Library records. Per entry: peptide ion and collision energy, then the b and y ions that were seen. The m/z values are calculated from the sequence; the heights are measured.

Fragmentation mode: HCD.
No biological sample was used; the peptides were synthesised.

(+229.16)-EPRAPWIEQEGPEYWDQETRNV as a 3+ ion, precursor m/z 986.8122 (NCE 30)
- 1493.666 (250) <y(12)>
- 1436.644 (125) <y(11)>
- 1300.612 (375) <y(21)^2+>
- 1235.579 (125) <b(18)^2+>
- 1210.549 (125) <y(9)>
- 1107.029 (749) <b(16)^2+>
- 1049.515 (125) <b(15)^2+>
- 1047.485 (250) <y(8)>
- 956.476 (250) <b(14)^2+>
- 874.944 (500) <b(13)^2+>
- 861.406 (250) <y(7)>
- 761.896 (500) <b(11)^2+>
- 746.379 (749) <y(6)>
- 733.385 (999) <b(10)^2+>
- 668.864 (375) <b(9)^2+>
- 604.835 (500) <b(8)^2+>
- 540.314 (250) <b(7)^2+>
- 489.278 (375) <y(4)>
- 359.213 (500) <b(1)>

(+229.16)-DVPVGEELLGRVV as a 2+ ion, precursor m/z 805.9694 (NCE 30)
- 1266.742 (250) <y(12)>
- 1238.683 (20) <b(10)>
- 1181.661 (50) <b(9)>
- 1167.673 (689) <y(11)>
- 1070.620 (40) <y(10)>
- 1068.578 (120) <b(8)>
- 971.552 (120) <y(9)>
- 955.493 (220) <b(7)>
- 914.531 (20) <y(8)>
- 826.451 (180) <b(6)>
- 785.488 (210) <y(7)>
- 747.430 (240) <b(12)^2+>
- 697.896 (549) <b(11)^2+>
- 697.408 (60) <b(5)>
- 656.445 (160) <y(6)>
- 640.387 (140) <b(4)>
- 633.874 (30) <y(12)^2+>
- 584.340 (30) <y(11)^2+>
- 543.361 (40) <y(5)>
- 541.318 (50) <b(3)>
- 444.266 (999) <b(2)>
- 430.277 (70) <y(4)>
- 373.256 (20) <y(3)>
- 345.197 (849) <b(1)>
- 217.155 (40) <y(2)>

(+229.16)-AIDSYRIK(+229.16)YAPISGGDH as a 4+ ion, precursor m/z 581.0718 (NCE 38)
- 784.964 (30) <b(9)^2+>
- 779.414 (30) <b(5)>
- 722.737 (669) <b(16)^3+>
- 684.395 (110) <b(15)^3+>
- 682.315 (70) <y(7)>
- 674.360 (20) <y(16)^3+>
- 665.387 (60) <b(14)^3+>
- 646.380 (80) <b(13)^3+>
- 617.370 (110) <b(12)^3+>
- 616.350 (120) <b(4)>
- 598.323 (150) <y(14)^3+>
- 585.263 (20) <y(6)>
- 579.675 (130) <b(11)^3+>
- 547.324 (190) <b(10)^3+>
- 529.318 (340) <b(3)>
- 523.645 (30) <b(9)^3+>
- 472.179 (150) <y(5)>
- 468.261 (50) <b(6)^2+>
- 414.291 (60) <b(2)>
- 385.147 (60) <y(4)>
- 341.661 (20) <y(7)^2+>
- 328.125 (50) <y(3)>
- 301.207 (80) <b(1)>
- 271.104 (120) <y(2)>
- 156.077 (999) <y(1)>

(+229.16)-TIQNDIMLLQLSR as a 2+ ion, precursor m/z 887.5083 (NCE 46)
- 1330.715 (20) <y(11)>
- 1202.656 (20) <y(10)>
- 1158.639 (30) <b(8)>
- 1088.613 (30) <y(9)>
- 1045.555 (160) <b(7)>
- 973.586 (180) <y(8)>
- 914.514 (260) <b(6)>
- 860.502 (50) <y(7)>
- 801.430 (999) <b(5)>
- 729.462 (90) <y(6)>
- 686.403 (80) <b(4)>
- 616.378 (60) <y(5)>
- 572.361 (240) <b(3)>
- 503.294 (70) <y(4)>
- 444.302 (310) <b(2)>
- 375.235 (100) <y(3)>
- 331.218 (659) <b(1)>
- 262.151 (100) <y(2)>
- 175.119 (370) <y(1)>

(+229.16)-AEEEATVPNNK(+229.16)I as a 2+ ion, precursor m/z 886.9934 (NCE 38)
- 1472.779 (10) <y(11)>
- 1343.737 (20) <y(10)>
- 1284.627 (20) <b(10)>
- 1214.694 (30) <y(9)>
- 1170.584 (10) <b(9)>
- 1085.652 (50) <y(8)>
- 1014.615 (60) <y(7)>
- 959.488 (290) <b(7)>
- 913.567 (80) <y(6)>
- 860.420 (450) <b(6)>
- 821.446 (110) <b(11)^2+>
- 814.498 (999) <y(5)>
- 759.372 (250) <b(5)>
- 717.446 (40) <y(4)>
- 688.335 (280) <b(4)>
- 603.403 (100) <y(3)>
- 559.292 (190) <b(3)>
- 489.360 (110) <y(2)>
- 430.250 (200) <b(2)>
- 301.207 (170) <b(1)>

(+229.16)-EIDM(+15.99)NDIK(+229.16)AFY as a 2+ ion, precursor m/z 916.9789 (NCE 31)
- 1474.745 (80) <y(10)>
- 1433.771 (30) <b(8)>
- 1361.661 (100) <y(9)>
- 1246.634 (140) <y(8)>
- 1099.599 (180) <y(7)>
- 1076.513 (80) <b(7)>
- 985.556 (140) <y(6)>
- 963.429 (320) <b(6)>
- 870.529 (879) <y(5)>
- 848.402 (50) <b(5)>
- 826.442 (350) <b(10)^2+>
- 757.445 (420) <y(4)>
- 752.908 (410) <b(9)^2+>
- 734.359 (50) <b(4)>
- 717.389 (340) <b(8)^2+>
- 587.324 (999) <b(3)>
- 472.297 (280) <b(2)>
- 359.213 (559) <b(1)>
- 329.150 (20) <y(2)>
- 182.081 (10) <y(1)>

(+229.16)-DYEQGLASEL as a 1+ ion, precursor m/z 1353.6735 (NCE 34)
- 1222.579 (170) <b(9)>
- 1093.536 (190) <b(8)>
- 1006.504 (500) <b(7)>
- 935.467 (759) <b(6)>
- 822.383 (999) <b(5)>
- 765.362 (639) <b(4)>
- 717.378 (20) <y(7)>
- 637.303 (779) <b(3)>
- 508.260 (360) <b(2)>
- 348.177 (10) <y(3)>
- 345.197 (579) <b(1)>

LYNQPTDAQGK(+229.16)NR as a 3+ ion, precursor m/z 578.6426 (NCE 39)
- 1215.664 (160) <y(9)>
- 1118.612 (70) <y(8)>
- 1017.564 (60) <y(7)>
- 902.537 (110) <y(6)>
- 831.500 (30) <y(5)>
- 810.918 (20) <y(12)^2+>
- 729.387 (130) <y(11)^2+>
- 717.357 (10) <b(6)>
- 672.365 (30) <y(10)^2+>
- 608.336 (999) <y(9)^2+>
- 559.809 (170) <y(8)^2+>
- 509.286 (110) <y(7)^2+>
- 451.772 (659) <y(6)^2+>
- 416.254 (50) <y(5)^2+>
- 391.198 (50) <b(3)>
- 352.224 (60) <y(4)^2+>
- 323.714 (10) <y(3)^2+>
- 289.162 (30) <y(2)>
- 277.155 (170) <b(2)>
- 175.119 (160) <y(1)>

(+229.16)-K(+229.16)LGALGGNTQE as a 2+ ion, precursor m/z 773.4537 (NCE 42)
- 1270.788 (30) <b(9)>
- 1169.741 (200) <b(8)>
- 1055.698 (110) <b(7)>
- 998.676 (130) <b(6)>
- 941.655 (170) <b(5)>
- 828.571 (490) <b(4)>
- 757.534 (410) <b(3)>
- 700.512 (210) <b(2)>
- 699.927 (30) <b(10)^2+>
- 635.898 (250) <b(9)^2+>
- 587.428 (669) <b(1)>
- 585.374 (999) <b(8)^2+>
- 528.352 (629) <b(7)^2+>
- 499.842 (509) <b(6)^2+>
- 471.331 (450) <b(5)^2+>
- 276.119 (100) <y(2)>
- 148.060 (60) <y(1)>

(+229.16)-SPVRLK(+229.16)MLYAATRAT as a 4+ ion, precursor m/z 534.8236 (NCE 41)
- 997.514 (224) <y(9)>
- 895.542 (119) <b(12)^2+>
- 866.473 (268) <y(8)>
- 809.499 (253) <b(10)^2+>
- 782.509 (134) <b(5)>
- 773.981 (194) <b(9)^2+>
- 753.389 (879) <y(7)>
- 734.431 (268) <y(11)^2+>
- 677.889 (298) <y(10)^2+>
- 635.907 (164) <b(7)^2+>
- 607.364 (283) <y(14)^3+>
- 597.364 (537) <b(12)^3+>
- 590.326 (999) <y(6)>
- 563.681 (760) <b(11)^3+>
- 540.002 (716) <b(10)^3+>
- 516.323 (462) <b(9)^3+>
- 513.323 (432) <b(3)>
- 461.969 (209) <b(8)^3+>
- 448.251 (268) <y(4)>
- 424.274 (224) <b(7)^3+>
- 380.594 (75) <b(6)^3+>
- 347.204 (60) <y(3)>
- 335.216 (358) <b(4)^2+>
- 317.202 (775) <b(1)>
- 191.103 (119) <y(2)>
- 120.066 (418) <y(1)>